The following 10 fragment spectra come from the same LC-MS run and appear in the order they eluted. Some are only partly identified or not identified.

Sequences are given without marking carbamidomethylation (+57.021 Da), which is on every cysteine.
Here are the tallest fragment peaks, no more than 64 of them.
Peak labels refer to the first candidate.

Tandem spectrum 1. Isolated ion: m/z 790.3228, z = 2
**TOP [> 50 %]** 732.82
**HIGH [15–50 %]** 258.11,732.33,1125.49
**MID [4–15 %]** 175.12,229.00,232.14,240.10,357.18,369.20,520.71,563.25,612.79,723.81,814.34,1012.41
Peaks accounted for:
- 175.12: y1
- 232.14: y2
- 240.10: b2-H2O
- 258.11: b2
- 357.18: b3
- 369.20: y3
- 563.25: y10-H3PO4 2+
- 612.79: y11-H3PO4 2+
- 814.34: y7
- 1012.41: y9-H3PO4
- 1125.49: y10-H3PO4
Best match: QEVLS[Phospho]EDENSHGR (probable, 95%)
Elemental formula: C59H95N20O29P
Calculated monoisotopic mass: 1578.6311 Da
Mass error: -0.1 ppm
Cleavages seen: 6 of 12
Neutral mass: 1578.631 Da
Order not fixed by the main ion series: Q1-E2, L4-E6, D7-S10

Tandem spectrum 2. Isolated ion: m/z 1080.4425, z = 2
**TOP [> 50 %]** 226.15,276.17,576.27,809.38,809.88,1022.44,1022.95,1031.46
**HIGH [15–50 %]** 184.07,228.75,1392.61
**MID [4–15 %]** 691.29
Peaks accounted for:
- 226.15: int(PK)
- 276.17: y2
- 576.27: y5
- 691.29: y6
- 809.38: y14-H3PO4 2+
- 809.88: y14-H3PO4 2+ isotope
- 1031.46: parent-H3PO4 2+
- 1392.61: y12-H3PO4
Best match: EGEEPKQEVS[Phospho]FEDGQDTR (probable, 90%)
Elemental formula: C85H131N24O40P
Calculated monoisotopic mass: 2158.8692 Da
Mass error: +0.6 ppm
Cleavages seen: 3 of 17
Neutral mass: 2158.870 Da
Order not fixed by the main ion series: E1-E12, G14-D16, T17-R18

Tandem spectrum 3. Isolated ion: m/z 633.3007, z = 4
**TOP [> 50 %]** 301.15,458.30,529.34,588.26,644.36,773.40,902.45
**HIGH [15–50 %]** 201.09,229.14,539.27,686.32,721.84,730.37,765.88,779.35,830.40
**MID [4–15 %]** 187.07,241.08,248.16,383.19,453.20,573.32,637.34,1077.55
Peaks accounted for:
- 187.07: int(AD)
- 201.09: int(EA)
- 248.16: y2
- 383.19: int(PVAD)
- 458.30: y4
- 529.34: y5
- 539.27: b10-H3PO4 2+
- 588.26: b10 2+
- 637.34: b12-H3PO4 2+
- 644.36: y6
- 686.32: b12 2+
- 721.84: b13 2+
- 730.37: b14-H3PO4 2+
- 765.88: b15-H3PO4 2+
- 773.40: y7
- 779.35: b14 2+
- 830.40: b16-H3PO4 2+
- 902.45: y8
- 1077.55: b10-H3PO4
Best match: KRVSS[Phospho]AHEEAPVADAEEDAPLTK (possible, 45%); alternatively KRVS[Phospho]SAHEEAPVADAEEDAPLTK (possible, 45%)
Neutral mass: 2529.174 Da

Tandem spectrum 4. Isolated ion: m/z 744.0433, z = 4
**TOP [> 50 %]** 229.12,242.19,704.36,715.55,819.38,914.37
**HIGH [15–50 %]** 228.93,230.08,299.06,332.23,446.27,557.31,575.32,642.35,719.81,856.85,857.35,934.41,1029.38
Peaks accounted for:
- 229.12: b2
- 230.08: int(DN)
- 242.19: int(LK)
- 332.23: y3
- 446.27: y4
- 557.31: y5-H2O
- 575.32: y5
- 642.35: b6
- 704.36: y6
- 819.38: y7
- 856.85: b16-H3PO4 2+
- 857.35: b16-H3PO4 2+ isotope
- 914.37: b17-H3PO4 2+
- 934.41: y8
Best match: IDLKGDGFGEEHDDS[Phospho]DDNDDEENGKK (probable, 90%)
Elemental formula: C116H174N33O57P
Calculated monoisotopic mass: 2972.1469 Da
Mass error: -0.9 ppm
Cleavages seen: 8 of 25
Neutral mass: 2972.144 Da
Order not fixed by the main ion series: I1-D2, L3-D6, G7-N18, G24-K26

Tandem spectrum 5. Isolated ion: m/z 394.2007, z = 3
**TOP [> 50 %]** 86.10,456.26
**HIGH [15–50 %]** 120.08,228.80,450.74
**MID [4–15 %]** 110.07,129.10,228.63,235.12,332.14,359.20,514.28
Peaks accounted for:
- 86.10: imm(L/I)
- 110.07: imm(H)
- 228.63: y4 2+
- 235.12: int(PH)
- 359.20: y3
- 456.26: y4
- 514.28: b5-H3PO4
Best match: LPS[Phospho]PHLPPSR (probable, 90%)
Elemental formula: C50H82N15O16P
Calculated monoisotopic mass: 1179.5802 Da
Mass error: +0.1 ppm
Cleavages seen: 2 of 9
Neutral mass: 1179.580 Da
Order not fixed by the main ion series: L1-L6, P8-R10

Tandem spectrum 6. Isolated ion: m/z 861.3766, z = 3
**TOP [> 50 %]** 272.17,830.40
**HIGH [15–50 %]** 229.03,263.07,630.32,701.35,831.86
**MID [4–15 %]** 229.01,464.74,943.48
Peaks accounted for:
- 272.17: y2
- 630.32: y5
- 701.35: y6
- 830.40: y7
- 943.48: y8
Best match: KIVET[Phospho]EDEEEDNQIEATQEPR (probable, 90%)
Elemental formula: C102H165N28O48P
Calculated monoisotopic mass: 2581.1069 Da
Mass error: +0.4 ppm
Cleavages seen: 5 of 20
Neutral mass: 2581.108 Da
Order not fixed by the main ion series: K1-Q13, T17-E19, P20-R21

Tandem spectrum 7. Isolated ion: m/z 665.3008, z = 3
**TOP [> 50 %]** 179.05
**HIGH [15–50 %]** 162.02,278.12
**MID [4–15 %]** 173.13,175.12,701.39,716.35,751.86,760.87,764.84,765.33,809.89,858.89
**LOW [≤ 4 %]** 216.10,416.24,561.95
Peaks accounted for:
- 179.05: y1
- 216.10: int(SQ)
- 278.12: y2
- 416.24: b3
- 764.84: b13-H2O 2+
- 765.33: b13-NH3 2+
- 809.89: b15-H3PO4 2+
- 858.89: b15 2+
Best match: MKRPSFSSQTS[Phospho]QTAVVC (unlikely, 15%); alternatively MKRPSFSS[Phospho]QTSQTAVVC (unlikely, 10%); alternatively MKRPSFS[Phospho]SQTSQTAVVC (unlikely, 10%); alternatively MKRPS[Phospho]FSSQTSQTAVVC (unlikely, 10%); alternatively anything else (possible, 55%)
Neutral mass: 1992.881 Da

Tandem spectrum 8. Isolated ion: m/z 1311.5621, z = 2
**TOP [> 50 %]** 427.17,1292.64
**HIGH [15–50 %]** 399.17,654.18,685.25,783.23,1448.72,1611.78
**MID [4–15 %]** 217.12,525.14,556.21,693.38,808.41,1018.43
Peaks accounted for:
- 427.17: b4-H3PO4
- 525.14: b4
- 556.21: b5-H3PO4
- 654.18: b5
- 685.25: b6-H3PO4
- 693.38: y6
- 783.23: b6
- 1292.64: y12
- 1448.72: y14
- 1611.78: y15
Best match: [Gln->pyro-Glu]-QM[Oxidation]S[Phospho]VEELDYGVPGQTTDTTTDKK (probable, 90%)
Elemental formula: C106H169N26O47PS
Calculated monoisotopic mass: 2621.1092 Da
Mass error: +0.2 ppm
Cleavages seen: 7 of 22
Neutral mass: 2621.110 Da
Order not fixed by the main ion series: Q1-V4, L7-D8, G10-V11, P12-D17, T18-K23

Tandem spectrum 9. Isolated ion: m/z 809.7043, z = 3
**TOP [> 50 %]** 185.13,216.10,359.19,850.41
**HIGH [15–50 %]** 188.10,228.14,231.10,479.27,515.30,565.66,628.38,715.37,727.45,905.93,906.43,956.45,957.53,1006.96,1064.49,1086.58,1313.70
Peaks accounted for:
- 185.13: b2
- 188.10: int(NT-CO)
- 216.10: int(NT)
- 228.14: int(LN)
- 231.10: int(TE)
- 359.19: y3
- 479.27: y8 2+
- 515.30: y4
- 628.38: y5
- 727.45: y6
- 850.41: y16-H3PO4 2+
- 957.53: y8
- 1086.58: y9
- 1313.70: y12
Best match: ALNTTESS[Phospho]DDGGLETEVLRPDK (possible, 50%); alternatively ALNTTES[Phospho]SDDGGLETEVLRPDK (unlikely, 35%); alternatively anything else (unlikely, 15%)
Neutral mass: 2426.091 Da

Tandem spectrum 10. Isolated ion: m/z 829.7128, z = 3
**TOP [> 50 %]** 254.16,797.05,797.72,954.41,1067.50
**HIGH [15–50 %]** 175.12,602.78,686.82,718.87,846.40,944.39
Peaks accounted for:
- 175.12: y1
- 254.16: b2
- 602.78: y9 2+
- 797.05: parent-H3PO4 3+
- 944.39: b8
- 954.41: y7
- 1067.50: y8
Best match: RPPS[Phospho]EEPAPLEHLTQEEYER (probable, 90%)
Elemental formula: C104H160N29O40P
Calculated monoisotopic mass: 2486.1115 Da
Mass error: +2.0 ppm
Cleavages seen: 6 of 19
Neutral mass: 2486.117 Da
Order not fixed by the main ion series: R1-P2, P3-A8, P9-E11, T14-E19

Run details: The sample derives from Caenorhabditis elegans. Recorded for this sample: material: whole animals, neuronal proteins labelled by TurboID; genotype: pan-neuronal pkc-1(A160E) gain of function; pan-neuronal TurboID; time: young adult; extract: streptavidin-enriched proteins, phosphopeptides. Cleaved with trypsin. MS2 spectra: HCD, acquired on Q Exactive HF.